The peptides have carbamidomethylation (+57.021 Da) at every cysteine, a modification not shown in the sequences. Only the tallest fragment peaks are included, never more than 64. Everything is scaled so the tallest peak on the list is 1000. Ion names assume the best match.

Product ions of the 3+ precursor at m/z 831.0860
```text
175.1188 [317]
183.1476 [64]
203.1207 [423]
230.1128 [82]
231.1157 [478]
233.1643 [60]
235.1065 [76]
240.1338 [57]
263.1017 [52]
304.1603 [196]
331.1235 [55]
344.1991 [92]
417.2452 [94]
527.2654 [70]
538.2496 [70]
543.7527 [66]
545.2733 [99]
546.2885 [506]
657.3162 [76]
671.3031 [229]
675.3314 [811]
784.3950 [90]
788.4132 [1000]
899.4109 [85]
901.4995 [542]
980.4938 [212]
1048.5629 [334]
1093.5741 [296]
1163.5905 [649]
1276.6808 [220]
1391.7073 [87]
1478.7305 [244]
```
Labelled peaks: 175.12 = y1; 304.16 = y2; 417.25 = y3; 546.29 = y4; 675.33 = y5; 788.41 = y6; 901.50 = y7; 1048.56 = y8; 1163.59 = y9; 1276.68 = y10; 1391.71 = y11; 1478.73 = y12; 231.12 = b2; 344.20 = b3; 545.27 = b5; 784.40 = b8; 657.32 = y5-H2O; 527.27 = b5-H2O; 203.12 = a2; 230.11 = internal TQ; 235.11 = internal DF-CO; 240.13 = internal PAA; 263.10 = internal DF; 331.12 = internal QSD
Possible identities: {"MVISNPAATQSDIDFLIEEIER": "near certain"}
Modifications: none
Calculated monoisotopic mass: 2490.2312 Da
Intensity explained: 86%
Backbone bonds with an ion: 16 of 21
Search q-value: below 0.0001
From protein: Glutamate decarboxylase 1 (Gad1, P48318)
Measured neutral mass: 2490.236 Da

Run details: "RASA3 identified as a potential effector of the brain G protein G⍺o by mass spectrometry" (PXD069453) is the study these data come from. Organism of origin: Mus musculus. The proteins were cleaved with trypsin. The instrument was Q Exactive Plus.